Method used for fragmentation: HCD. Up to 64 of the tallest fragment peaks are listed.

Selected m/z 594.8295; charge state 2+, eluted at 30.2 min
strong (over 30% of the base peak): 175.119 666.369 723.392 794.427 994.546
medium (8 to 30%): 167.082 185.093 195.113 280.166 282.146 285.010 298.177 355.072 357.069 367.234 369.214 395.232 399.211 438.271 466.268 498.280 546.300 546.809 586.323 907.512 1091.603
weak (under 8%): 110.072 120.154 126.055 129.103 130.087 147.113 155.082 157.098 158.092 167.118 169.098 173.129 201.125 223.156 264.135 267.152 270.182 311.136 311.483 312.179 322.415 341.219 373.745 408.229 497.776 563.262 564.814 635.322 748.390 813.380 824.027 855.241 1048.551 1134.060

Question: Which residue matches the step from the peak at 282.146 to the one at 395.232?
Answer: That is a gap of 113.086, so it matches leucine or isoleucine (L/I) (residue mass 113.084).

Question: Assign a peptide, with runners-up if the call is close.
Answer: PPSLAGPAVSHR, 0.99

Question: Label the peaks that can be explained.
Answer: [(723.392, "y7"), (794.427, "y8"), (666.369, "y6"), (994.546, "y10"), (175.119, "y1"), (1091.603, "y11"), (185.093, "int. PS"), (907.512, "y9"), (395.232, "b4"), (546.300, "y11²⁺"), (298.177, "int. PSL"), (399.211, "y3"), (280.166, "int. PSL-H2O"), (282.146, "b3"), (367.234, "a4"), (438.271, "a5"), (466.268, "b5"), (195.113, "b2"), (369.214, "int. PSLA"), (498.280, "y4"), (167.082, "int. PS-H2O"), (157.098, "int. PS-CO"), (264.135, "b3-H2O"), (173.129, "int. SL-CO"), (167.118, "a2"), (497.776, "y10²⁺"), (312.179, "y2"), (155.082, "int. GP"), (158.092, "y1-NH3"), (169.098, "int. PA"), (110.072, "Imm-H"), (201.125, "int. SL")]

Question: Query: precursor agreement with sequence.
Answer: That is an error of +2.8 ppm, since the calculated m/z is 594.8278.

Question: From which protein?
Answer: Helicase SRCAP (SRCAP, Q6ZRS2), residues 3213 to 3224.